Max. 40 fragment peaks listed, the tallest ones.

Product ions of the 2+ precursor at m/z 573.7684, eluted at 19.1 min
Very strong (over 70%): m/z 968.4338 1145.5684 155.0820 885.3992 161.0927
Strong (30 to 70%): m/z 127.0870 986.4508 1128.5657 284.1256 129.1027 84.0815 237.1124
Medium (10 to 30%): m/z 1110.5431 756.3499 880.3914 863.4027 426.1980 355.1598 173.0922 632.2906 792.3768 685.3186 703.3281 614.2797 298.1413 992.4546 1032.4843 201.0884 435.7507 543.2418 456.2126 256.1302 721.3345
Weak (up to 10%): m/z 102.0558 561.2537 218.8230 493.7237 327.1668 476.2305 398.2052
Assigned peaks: y2 +AA 161.0927, y7 721.3345, y8 +A 792.3768, y9 +A 863.4027, y10 +E 992.4546, b2 +GP 155.0820, b3 +E 284.1256, b4 +A 355.1598, b5 +A 426.1980, b8 +KSD 756.3499, b9 +E 885.3992, b10 +T 986.4508, b10 2+ 493.7237, y7-H2O 703.3281, b10-H2O 968.4338, a2 127.0870, a3 256.1302, a4 327.1668, a5 398.2052, int(TA) 173.0922, int(EA) 201.0884, int(PEA) 298.1413, K-NH3 immonium 84.0815, E immonium 102.0558
Candidates, best first:
* GPEAAKSDETAA (99%)
Explained intensity: 66%; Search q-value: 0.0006; Protein match: Heat shock protein beta-1 (HSPB1, P04792); Taxon: Homo sapiens; Precursor neutral mass: 1145.522 Da

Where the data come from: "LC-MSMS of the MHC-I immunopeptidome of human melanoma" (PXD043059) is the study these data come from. The sample comes from Homo sapiens. Conditions of this sample: extract: MHC class I immunoprecipitated peptides. No enzymatic digestion preceded the measurement of these peptides. Run on orbitrap.